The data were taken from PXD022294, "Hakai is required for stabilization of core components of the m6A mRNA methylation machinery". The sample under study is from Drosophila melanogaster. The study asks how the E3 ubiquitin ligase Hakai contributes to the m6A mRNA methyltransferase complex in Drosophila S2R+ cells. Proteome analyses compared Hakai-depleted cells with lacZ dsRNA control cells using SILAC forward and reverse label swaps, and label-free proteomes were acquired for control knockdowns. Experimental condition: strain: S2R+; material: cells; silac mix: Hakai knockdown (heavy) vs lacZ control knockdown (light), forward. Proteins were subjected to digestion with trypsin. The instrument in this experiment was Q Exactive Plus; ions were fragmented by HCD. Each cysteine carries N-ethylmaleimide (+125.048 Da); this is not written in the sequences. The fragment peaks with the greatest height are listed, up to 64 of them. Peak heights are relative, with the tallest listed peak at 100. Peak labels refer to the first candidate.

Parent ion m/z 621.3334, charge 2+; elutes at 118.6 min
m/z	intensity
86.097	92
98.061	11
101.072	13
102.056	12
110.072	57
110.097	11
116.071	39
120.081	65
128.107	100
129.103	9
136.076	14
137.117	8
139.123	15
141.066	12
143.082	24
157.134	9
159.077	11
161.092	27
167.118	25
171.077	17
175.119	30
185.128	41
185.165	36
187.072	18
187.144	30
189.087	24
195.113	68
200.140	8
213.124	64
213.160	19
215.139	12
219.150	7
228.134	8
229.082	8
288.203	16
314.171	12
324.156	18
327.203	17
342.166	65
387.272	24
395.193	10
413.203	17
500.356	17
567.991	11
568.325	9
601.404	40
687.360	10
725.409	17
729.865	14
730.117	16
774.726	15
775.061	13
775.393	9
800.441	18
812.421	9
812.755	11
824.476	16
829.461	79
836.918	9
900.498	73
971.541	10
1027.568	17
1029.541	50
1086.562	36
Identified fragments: y1 +R (175.119), y2 +I (288.203), y3 +V (387.272), y4 +I (500.356), y5 +T (601.404), y6 +C (829.461), y7 +A (900.498), y8 +E (1029.541), y9 +G (1086.562), b2 +[Acetyl]-LG (213.124), b3 +E (342.166), b4 +A (413.203), b2-H2O (195.113), b3-H2O (324.156), b4-H2O (395.193), a1 (128.107), a2 (185.128), a3 (314.171), int. GE-CO (159.077), int. IV-CO (185.165), int. GE (187.072), int. TI-CO (187.144), int. IV (213.160), int. TI (215.139), imm(L/I) (86.097), imm(E) (102.056)
Candidate sequences:
#1 [Acetyl]-LGEACTIVIR, probability 85%
Precursor error: +3.0 ppm
Intensity explained: 61%
Species: Drosophila melanogaster